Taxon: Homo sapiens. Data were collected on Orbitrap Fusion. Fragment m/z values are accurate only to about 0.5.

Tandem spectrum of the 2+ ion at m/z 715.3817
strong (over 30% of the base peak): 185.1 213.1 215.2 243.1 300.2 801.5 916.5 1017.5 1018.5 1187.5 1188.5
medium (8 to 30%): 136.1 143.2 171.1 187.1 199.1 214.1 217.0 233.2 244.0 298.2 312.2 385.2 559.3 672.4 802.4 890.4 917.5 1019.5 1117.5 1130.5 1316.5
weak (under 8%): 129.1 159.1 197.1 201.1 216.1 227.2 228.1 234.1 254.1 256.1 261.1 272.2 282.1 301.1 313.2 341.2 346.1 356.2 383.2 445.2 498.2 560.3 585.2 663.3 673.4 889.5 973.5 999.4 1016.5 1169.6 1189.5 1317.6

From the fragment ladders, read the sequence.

The 2+ precursor ion, m/z 715.3817, has neutral mass 1428.749 Da.

From the C-terminus, the y series, with water plus one proton (19.018) as its origin:
y ion 185.1: +166.1 = a gap, left open
y ion 298.2: +113.1 = L/I
y ion 445.2: +147.0 = F
y ion 559.3: +114.1 = N
y ion 672.4: +113.1 = L/I
y ion 801.5: +129.1 = E
y ion 916.5: +115.0 = D
y ion 1017.5: +101.0 = T
y ion 1130.5: +113.0 = L/I
y ion 1187.5: +57.0 = G
y ion 1316.5: +129.0 = E
What remains between the final y ion and the whole peptide (MH+)? 113.3 = L/I

b series, N-terminal end first, starting from the mass of a proton (1.007):
b2 243.1: +242.1 = a gap consistent with E + L/I, or K/Q + N
b3 300.2: +57.1 = G

These steps get as far as LEGLTDELNFL<166.1>, leaving the gaps open. Leu and Ile weigh the same, so both are written L.

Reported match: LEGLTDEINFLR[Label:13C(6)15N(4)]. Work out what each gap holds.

R[Label:13C(6)15N(4)] accounts for the 166.1 gap (calc. 166.109).
Total: 1428.749 Da calculated, 1428.749 Da from the precursor.

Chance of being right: 99%
What each peak is:
m/z 1017.5: y_8
m/z 1187.5: y_10
m/z 300.2: b_3
m/z 1018.5: y_8 isotope
m/z 215.2: a_2
m/z 243.1: b_2
m/z 1188.5: y_10 isotope
m/z 916.5: y_7
m/z 801.5: y_6
m/z 185.1: y_1
m/z 672.4: y_5
m/z 559.3: y_4
m/z 917.5: y_7 isotope
m/z 385.2: a_4
m/z 802.4: y_6 isotope
m/z 1130.5: y_9
m/z 1316.5: y_11
m/z 298.2: y_2
m/z 1169.6: y_10-H2O
m/z 445.2: y_3
m/z 282.1: b_3-H2O
m/z 272.2: a_3
m/z 1317.6: y_11 isotope
m/z 673.4: y_5 isotope
m/z 999.4: y_8-H2O
m/z 560.3: y_4 isotope